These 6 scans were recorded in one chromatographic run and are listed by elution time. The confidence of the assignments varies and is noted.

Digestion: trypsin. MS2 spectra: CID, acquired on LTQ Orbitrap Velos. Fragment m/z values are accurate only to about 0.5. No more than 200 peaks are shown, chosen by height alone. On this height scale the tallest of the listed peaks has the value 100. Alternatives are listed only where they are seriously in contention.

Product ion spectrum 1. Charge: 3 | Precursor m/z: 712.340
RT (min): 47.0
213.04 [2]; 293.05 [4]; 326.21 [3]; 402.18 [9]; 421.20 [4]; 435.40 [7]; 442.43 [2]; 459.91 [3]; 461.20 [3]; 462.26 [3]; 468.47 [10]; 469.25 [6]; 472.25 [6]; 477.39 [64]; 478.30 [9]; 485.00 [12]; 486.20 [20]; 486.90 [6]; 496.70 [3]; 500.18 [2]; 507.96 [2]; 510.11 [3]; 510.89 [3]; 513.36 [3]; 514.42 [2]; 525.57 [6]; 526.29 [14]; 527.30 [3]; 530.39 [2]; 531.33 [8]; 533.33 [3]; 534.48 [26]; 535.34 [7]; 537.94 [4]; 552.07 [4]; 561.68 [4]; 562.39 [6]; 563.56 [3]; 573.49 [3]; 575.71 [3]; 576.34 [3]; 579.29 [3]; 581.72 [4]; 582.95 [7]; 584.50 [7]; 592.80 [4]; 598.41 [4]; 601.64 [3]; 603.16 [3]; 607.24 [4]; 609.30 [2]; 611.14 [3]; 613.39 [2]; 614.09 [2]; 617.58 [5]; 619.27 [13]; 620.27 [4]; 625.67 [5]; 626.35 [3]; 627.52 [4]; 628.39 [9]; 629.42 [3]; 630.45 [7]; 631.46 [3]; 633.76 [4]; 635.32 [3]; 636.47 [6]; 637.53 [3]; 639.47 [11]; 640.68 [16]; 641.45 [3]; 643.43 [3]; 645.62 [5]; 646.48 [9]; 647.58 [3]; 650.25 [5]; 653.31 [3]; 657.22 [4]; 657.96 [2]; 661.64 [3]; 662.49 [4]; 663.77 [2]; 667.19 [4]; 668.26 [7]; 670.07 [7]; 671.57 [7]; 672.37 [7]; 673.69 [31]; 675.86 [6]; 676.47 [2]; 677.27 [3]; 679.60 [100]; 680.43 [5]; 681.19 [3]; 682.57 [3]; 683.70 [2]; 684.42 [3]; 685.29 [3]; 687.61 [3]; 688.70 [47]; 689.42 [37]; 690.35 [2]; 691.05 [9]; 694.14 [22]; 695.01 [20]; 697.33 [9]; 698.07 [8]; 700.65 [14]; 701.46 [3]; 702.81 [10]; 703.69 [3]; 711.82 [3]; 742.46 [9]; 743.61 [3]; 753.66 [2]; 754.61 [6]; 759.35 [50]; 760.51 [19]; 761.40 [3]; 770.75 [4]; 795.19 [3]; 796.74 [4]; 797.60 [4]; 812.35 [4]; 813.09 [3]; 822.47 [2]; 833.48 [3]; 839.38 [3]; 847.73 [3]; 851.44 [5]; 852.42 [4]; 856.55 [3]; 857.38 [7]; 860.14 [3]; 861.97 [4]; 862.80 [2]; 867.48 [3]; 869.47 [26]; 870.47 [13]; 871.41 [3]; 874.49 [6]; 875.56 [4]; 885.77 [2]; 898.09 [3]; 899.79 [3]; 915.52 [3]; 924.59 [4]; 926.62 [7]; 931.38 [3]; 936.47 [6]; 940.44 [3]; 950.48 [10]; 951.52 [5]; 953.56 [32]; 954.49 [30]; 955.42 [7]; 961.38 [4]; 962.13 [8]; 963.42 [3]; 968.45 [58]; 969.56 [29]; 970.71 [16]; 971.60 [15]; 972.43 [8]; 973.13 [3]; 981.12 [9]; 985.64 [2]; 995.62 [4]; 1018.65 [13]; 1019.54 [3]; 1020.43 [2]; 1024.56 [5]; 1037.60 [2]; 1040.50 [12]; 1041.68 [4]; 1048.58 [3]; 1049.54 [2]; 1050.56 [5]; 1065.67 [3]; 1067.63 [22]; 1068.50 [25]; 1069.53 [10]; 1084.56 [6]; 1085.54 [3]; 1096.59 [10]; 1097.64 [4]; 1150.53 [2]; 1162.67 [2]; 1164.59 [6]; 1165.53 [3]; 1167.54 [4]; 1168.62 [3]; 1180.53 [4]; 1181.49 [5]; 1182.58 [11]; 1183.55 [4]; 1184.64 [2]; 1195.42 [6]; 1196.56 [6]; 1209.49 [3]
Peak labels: -
Top hit: no confident match

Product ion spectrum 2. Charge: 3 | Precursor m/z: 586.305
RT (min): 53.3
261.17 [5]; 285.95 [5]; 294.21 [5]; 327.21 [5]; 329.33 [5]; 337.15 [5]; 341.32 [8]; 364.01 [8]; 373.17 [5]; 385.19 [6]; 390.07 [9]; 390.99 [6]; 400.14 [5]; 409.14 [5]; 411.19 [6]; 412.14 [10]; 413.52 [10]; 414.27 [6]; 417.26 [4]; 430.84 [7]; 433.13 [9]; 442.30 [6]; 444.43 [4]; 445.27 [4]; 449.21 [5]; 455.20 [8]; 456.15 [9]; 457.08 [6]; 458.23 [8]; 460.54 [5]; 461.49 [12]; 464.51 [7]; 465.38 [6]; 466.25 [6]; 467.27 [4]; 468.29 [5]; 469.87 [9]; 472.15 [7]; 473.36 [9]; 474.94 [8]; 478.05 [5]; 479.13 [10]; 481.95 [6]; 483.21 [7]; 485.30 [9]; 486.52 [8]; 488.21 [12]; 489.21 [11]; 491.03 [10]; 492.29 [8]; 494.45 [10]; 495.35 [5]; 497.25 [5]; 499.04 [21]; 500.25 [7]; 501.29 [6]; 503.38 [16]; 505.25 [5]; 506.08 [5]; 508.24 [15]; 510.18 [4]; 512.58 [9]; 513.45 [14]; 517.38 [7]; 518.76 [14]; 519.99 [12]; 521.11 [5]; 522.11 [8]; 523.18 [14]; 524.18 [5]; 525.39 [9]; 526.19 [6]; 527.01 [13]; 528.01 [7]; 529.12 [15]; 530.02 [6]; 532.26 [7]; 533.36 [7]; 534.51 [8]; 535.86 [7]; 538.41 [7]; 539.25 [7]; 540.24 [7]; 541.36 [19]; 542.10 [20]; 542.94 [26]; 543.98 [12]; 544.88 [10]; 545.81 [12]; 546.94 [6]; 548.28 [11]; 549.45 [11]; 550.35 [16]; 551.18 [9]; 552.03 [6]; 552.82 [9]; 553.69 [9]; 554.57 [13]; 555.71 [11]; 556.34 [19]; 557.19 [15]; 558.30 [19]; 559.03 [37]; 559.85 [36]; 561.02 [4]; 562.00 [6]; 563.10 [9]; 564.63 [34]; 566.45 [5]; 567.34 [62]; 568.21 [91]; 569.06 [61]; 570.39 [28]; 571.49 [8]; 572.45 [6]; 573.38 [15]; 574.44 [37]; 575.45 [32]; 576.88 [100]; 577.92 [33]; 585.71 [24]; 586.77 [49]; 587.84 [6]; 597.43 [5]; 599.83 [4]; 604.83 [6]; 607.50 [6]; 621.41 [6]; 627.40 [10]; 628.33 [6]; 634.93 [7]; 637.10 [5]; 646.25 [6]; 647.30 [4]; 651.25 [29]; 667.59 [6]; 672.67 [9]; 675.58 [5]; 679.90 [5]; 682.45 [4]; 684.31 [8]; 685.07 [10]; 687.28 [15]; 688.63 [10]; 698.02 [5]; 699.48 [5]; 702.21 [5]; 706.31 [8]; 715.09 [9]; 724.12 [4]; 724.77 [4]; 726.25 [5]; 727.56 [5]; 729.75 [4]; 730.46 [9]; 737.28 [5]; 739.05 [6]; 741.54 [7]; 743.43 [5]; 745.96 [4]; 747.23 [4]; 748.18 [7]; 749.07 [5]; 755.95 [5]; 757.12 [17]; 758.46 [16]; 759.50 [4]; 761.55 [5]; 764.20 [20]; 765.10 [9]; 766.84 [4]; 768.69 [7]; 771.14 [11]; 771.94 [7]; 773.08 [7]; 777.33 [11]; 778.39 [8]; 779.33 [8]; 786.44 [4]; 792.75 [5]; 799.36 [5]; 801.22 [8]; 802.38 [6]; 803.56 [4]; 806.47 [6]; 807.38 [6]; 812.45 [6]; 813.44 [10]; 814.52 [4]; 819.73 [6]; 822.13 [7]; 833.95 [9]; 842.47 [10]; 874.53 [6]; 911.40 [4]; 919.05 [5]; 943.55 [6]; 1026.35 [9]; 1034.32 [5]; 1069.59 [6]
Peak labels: 503.38 y4, 574.44 y5 +A, 651.25 y12(2+), 341.32 b3 +INI, 570.39 b5 +DN, 627.40 b12(2+), 485.30 b9(2+) or y4-18, 571.49 b5 13C
Top hit: INIDNDGNLNVAIENK with an M+1 precursor, probability 0.50

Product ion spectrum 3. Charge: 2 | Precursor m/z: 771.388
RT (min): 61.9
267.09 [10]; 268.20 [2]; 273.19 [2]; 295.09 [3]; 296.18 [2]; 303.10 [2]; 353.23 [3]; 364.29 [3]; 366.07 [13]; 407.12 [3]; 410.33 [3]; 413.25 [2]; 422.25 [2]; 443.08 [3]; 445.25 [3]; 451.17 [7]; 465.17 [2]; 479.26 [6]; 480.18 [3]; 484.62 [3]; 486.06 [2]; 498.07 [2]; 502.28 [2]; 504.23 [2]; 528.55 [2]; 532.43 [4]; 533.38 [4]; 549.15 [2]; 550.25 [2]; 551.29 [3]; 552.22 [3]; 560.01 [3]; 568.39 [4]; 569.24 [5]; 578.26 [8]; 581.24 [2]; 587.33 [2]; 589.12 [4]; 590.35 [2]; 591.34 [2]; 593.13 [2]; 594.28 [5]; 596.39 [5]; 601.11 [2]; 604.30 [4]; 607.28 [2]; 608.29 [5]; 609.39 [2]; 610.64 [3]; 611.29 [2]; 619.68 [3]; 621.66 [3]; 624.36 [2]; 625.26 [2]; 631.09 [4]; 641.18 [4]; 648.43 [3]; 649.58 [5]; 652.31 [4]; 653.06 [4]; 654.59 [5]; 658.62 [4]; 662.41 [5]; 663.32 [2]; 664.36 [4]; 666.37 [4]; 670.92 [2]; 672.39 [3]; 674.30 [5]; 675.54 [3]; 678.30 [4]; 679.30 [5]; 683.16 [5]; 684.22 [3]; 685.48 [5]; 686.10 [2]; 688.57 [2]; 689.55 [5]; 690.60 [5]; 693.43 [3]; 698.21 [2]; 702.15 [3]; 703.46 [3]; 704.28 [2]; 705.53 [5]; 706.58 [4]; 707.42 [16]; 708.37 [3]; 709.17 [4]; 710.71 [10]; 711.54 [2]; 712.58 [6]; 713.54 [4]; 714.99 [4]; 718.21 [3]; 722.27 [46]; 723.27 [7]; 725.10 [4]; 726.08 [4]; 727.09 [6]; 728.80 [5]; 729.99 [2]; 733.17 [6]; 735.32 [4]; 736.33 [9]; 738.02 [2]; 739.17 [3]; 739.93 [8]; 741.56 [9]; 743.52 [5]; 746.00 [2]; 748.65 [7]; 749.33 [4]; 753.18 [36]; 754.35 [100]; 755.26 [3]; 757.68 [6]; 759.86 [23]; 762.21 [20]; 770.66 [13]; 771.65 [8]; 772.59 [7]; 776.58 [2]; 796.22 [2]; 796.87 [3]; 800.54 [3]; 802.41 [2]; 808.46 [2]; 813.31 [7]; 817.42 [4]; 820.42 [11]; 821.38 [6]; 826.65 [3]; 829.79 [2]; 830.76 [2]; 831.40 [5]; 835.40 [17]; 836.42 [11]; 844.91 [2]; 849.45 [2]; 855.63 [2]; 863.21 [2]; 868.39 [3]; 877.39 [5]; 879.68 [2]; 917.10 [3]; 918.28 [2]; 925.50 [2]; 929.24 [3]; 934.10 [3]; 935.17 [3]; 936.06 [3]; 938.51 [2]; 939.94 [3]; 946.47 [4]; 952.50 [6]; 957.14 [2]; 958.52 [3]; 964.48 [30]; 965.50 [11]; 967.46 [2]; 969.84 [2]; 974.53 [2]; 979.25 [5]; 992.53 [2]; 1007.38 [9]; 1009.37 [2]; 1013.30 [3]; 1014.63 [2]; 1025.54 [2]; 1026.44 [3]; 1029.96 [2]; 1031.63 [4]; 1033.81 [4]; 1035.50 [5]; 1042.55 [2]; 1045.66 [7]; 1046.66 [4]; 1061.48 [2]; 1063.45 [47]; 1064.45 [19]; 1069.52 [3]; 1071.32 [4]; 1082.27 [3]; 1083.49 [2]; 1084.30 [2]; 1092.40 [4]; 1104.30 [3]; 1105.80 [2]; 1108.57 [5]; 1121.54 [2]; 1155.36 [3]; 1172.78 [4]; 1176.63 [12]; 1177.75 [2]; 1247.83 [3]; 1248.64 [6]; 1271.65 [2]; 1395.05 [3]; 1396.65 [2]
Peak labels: 551.29 y4, 608.29 y5 +G, 722.27 y6 +N, 835.40 y7 +I, 964.48 y8 +E, 1063.45 y9 +V, 1176.63 y10 +I, 295.09 b2 +MY, 366.07 b3 +A, 479.26 b4 +I, 578.26 b5 +V, 707.42 b6 +E, 820.42 b7 +I, 1248.64 b11, 946.47 y8-18, 802.41 b7-18, 267.09 a2, 451.17 a4, 550.25 a5, 762.21 precursor-18(2+), 609.39 y5 13C, 708.37 b6 13C, 723.27 y6 13C, 821.38 b7 13C, 836.42 y7 13C, 965.50 y8 13C, 1064.45 y9 13C, 1177.75 y10 13C
Top hit: MYAIVEINGQQ[Deamidated]FK, probability 0.45; or MYAIVEINGQ[Deamidated]QFK, probability 0.35; or MYAIVEIN[Deamidated]GQQFK, probability 0.15

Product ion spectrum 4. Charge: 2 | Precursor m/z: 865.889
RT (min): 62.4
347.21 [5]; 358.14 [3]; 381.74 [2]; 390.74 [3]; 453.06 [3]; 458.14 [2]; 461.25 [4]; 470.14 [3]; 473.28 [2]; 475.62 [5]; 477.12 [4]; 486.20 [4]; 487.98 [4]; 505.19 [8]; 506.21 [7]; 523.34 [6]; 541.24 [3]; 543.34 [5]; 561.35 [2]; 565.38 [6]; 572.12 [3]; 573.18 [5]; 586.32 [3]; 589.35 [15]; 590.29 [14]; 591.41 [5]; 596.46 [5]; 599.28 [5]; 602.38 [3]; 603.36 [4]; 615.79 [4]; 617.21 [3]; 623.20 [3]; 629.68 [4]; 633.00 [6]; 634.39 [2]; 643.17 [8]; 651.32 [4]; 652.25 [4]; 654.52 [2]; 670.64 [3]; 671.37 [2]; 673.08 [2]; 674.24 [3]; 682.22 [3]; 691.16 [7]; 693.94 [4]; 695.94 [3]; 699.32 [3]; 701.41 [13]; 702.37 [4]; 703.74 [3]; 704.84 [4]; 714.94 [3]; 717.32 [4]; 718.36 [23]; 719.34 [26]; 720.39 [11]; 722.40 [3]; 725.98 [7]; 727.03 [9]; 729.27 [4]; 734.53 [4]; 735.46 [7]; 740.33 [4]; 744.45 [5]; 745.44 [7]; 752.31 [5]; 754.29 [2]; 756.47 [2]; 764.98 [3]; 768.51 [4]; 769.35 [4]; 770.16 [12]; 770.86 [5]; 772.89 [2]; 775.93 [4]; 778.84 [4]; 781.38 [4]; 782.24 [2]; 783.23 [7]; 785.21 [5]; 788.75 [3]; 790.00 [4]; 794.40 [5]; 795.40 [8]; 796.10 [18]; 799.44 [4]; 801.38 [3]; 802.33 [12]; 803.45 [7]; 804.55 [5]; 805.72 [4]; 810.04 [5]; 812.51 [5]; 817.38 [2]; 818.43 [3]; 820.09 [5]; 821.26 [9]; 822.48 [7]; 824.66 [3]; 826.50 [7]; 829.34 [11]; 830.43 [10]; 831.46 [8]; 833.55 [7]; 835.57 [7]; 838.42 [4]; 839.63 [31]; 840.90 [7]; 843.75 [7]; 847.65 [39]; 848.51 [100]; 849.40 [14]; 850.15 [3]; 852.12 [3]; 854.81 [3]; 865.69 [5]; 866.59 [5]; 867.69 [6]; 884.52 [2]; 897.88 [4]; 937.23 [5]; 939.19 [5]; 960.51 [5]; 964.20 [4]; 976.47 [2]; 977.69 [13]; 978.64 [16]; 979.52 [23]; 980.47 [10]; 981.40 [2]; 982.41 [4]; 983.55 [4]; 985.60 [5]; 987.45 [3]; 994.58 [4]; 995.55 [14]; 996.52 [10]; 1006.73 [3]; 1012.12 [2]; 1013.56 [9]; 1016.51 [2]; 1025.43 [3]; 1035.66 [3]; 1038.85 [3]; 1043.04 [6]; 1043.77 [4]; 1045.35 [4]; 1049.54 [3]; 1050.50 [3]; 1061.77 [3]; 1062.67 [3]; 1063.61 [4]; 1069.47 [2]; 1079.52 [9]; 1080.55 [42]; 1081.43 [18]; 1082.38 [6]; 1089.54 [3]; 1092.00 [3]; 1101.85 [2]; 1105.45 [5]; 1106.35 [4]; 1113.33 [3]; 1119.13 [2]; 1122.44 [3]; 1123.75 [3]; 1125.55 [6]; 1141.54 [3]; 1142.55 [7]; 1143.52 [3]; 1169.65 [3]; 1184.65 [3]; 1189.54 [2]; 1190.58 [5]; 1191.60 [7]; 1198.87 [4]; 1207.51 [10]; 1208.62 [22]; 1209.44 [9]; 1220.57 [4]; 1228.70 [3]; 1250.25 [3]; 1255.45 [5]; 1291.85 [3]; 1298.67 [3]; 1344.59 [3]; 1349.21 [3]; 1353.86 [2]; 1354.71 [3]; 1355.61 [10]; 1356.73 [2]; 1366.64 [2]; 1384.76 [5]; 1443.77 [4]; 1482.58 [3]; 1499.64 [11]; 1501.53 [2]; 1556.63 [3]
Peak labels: 347.21 y3 +N[Deamidated]GR, 590.29 y5 +NQ[Deamidated], 719.34 y6 +E, 979.52 y8 +LF, 1080.55 y9 +T, 1208.62 y10 +Q, 1355.61 y11 +F, 523.34 b5, 651.32 b6 +Q, 752.31 b7 +T, 1141.54 b10 +LFE, 1499.64 b13 +NQ[Deamidated]N[Deamidated], 701.41 y6-18, 1190.58 y10-18, 358.14 b4-18, 634.39 b6-17, 848.51 b8-17, 995.55 b9-17, 1366.64 b12-18, 591.41 y5 13C, 720.39 y6 13C, 980.47 y8 13C, 996.52 b9-17 13C, 1081.43 y9 13C, 1209.44 y10 13C, 1356.73 y11 13C
Top hit: SSNSFQTLFENQ[Deamidated]N[Deamidated]GR, probability 0.10; or SSNSFQ[Deamidated]TLFENQN[Deamidated]GR, probability 0.10; or SSNSFQTLFEN[Deamidated]QN[Deamidated]GR, probability 0.10

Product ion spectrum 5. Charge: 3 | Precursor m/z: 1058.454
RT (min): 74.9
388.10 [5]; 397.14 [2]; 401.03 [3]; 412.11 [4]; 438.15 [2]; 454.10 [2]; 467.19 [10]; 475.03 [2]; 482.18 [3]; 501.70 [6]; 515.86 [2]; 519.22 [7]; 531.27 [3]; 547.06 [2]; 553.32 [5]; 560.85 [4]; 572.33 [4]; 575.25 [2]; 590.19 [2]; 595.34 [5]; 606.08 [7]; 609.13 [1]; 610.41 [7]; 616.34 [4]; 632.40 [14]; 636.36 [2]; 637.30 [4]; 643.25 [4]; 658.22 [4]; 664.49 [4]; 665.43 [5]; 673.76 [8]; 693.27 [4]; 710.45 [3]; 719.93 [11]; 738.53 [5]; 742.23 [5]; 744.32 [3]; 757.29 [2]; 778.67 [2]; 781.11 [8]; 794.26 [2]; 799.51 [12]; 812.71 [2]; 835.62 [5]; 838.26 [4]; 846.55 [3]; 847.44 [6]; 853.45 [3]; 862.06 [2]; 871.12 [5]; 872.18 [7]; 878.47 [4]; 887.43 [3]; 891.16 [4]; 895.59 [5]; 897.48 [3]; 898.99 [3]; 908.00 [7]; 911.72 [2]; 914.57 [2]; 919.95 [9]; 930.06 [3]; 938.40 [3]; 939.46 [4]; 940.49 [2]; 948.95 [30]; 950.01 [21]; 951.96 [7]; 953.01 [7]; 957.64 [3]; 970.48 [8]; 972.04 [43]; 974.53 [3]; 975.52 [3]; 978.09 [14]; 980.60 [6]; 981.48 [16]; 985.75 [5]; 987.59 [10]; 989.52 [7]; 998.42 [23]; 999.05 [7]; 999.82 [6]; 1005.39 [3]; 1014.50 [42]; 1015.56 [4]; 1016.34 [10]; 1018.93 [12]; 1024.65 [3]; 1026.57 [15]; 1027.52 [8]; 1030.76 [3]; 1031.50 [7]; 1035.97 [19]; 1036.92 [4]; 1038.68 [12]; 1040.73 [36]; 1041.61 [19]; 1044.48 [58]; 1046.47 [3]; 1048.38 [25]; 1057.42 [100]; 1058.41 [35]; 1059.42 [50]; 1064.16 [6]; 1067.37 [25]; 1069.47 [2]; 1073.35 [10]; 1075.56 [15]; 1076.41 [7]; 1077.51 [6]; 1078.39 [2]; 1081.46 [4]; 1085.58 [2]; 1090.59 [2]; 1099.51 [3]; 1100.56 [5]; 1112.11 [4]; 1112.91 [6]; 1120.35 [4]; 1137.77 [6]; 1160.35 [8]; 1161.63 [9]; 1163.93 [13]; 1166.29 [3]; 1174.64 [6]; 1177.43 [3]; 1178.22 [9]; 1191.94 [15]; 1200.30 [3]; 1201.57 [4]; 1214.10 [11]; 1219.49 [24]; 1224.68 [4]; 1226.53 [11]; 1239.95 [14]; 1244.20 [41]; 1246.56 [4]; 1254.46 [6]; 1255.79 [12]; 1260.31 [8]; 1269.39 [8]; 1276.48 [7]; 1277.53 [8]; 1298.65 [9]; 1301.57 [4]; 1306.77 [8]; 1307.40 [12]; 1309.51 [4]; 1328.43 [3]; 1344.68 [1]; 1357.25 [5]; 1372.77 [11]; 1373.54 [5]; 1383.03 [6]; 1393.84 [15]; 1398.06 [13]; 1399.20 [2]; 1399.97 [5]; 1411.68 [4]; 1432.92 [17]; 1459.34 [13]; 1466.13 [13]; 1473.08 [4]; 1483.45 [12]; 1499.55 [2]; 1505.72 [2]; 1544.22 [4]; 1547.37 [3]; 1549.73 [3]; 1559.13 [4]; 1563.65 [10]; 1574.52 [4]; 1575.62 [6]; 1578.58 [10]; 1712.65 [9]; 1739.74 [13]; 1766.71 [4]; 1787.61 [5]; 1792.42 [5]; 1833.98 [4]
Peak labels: 636.36 y5, 987.59 y8 +SYT, 948.95 y15(2+), 998.42 y16(2+) +V, 1048.38 y17(2+) +V, 1112.91 y18(2+) +Q[Deamidated], 1226.53 y20(2+) +QV, 1473.08 y24(2+), 1277.53 b11, 972.04 b16(2+), 1137.77 b19(2+) +EN[Deamidated]S, 1219.49 b20(2+) +Y, 970.48 y8-17
Top hit: IDDDTYQVQ[Deamidated]VVSWYDNEN[Deamidated]SYTSQM[Oxidation]VR, probability 0.30; or IDDDTYQVQ[Deamidated]VVSWYDN[Deamidated]ENSYTSQM[Oxidation]VR, probability 0.10; or IDDDTYQ[Deamidated]VQVVSWYDNEN[Deamidated]SYTSQM[Oxidation]VR, probability 0.10; or IDDDTYQVQVVSWYDN[Deamidated]EN[Deamidated]SYTSQM[Oxidation]VR, probability 0.10

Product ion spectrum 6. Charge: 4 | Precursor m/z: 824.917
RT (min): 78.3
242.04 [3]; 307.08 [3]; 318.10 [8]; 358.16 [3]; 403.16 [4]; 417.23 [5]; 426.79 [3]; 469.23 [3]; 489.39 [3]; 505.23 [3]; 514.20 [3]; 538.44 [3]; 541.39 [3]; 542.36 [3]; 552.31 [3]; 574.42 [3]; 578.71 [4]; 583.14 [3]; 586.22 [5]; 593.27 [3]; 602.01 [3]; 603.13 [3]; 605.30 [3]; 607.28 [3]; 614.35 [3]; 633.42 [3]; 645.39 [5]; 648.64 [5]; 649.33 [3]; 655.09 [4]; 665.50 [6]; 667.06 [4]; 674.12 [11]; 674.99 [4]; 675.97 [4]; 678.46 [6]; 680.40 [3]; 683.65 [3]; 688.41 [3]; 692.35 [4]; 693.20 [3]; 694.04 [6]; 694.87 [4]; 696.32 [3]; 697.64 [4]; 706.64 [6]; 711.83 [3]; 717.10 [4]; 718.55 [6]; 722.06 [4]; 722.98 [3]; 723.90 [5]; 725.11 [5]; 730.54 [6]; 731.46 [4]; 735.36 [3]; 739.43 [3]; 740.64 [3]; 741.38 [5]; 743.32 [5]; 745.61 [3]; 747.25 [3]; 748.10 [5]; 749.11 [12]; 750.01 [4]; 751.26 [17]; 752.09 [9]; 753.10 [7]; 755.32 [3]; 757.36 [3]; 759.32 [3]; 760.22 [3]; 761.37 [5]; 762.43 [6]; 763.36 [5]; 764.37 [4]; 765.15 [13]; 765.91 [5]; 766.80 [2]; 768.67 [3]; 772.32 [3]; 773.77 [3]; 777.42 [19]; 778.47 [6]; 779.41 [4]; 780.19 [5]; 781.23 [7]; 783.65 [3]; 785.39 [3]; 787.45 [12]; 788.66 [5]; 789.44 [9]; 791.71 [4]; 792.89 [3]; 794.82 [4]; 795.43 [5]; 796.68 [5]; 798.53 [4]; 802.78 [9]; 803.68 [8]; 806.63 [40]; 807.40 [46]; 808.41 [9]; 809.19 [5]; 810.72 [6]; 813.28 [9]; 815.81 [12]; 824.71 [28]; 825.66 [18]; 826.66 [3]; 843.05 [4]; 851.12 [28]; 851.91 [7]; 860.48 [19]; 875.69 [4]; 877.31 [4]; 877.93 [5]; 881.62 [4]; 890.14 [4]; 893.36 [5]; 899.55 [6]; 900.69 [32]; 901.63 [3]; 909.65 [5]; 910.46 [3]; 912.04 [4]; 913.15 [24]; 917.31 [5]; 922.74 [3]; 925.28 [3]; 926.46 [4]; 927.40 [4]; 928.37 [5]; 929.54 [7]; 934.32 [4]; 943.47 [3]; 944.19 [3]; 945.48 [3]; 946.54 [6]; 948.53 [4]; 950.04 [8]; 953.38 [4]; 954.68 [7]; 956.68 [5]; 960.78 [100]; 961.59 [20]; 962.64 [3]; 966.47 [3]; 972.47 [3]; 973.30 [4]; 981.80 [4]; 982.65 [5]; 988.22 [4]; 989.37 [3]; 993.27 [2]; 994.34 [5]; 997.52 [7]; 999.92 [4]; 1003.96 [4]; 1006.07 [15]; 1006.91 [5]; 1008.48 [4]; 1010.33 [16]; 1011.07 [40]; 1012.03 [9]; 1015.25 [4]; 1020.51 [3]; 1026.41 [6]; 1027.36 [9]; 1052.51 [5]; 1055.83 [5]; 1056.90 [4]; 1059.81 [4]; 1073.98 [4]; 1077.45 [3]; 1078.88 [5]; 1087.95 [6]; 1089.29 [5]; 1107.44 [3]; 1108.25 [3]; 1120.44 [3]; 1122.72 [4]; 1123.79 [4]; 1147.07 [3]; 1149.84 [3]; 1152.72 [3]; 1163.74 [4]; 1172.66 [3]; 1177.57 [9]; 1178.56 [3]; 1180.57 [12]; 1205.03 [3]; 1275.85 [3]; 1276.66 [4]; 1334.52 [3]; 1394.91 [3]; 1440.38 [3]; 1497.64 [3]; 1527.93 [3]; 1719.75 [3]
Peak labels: 945.48 y8, 751.26 y14(2+), 815.81 y15(2+) +Q, 851.12 y16(2+) +A, 900.69 y17(2+) +V, 674.12 y19(3+) +GY, 860.48 y25(3+), 960.78 y28(3+) +PGF, 318.10 b3 +AFV, 417.23 b4 +V, 514.20 b5 +P, 1120.44 b11, 1177.57 b12 +G, 1276.66 b13 +V, 749.11 b15(2+) +GY, 789.44 b16-18(2+), 1010.33 y19(2+) or b21-18(2+), 1178.56 b12 13C
Top hit: AFVVPGFTDADGVGYVAQGEGVLTVIEN[Deamidated]GEKR with an M+1 precursor, probability 0.85
Matched intensity: 23%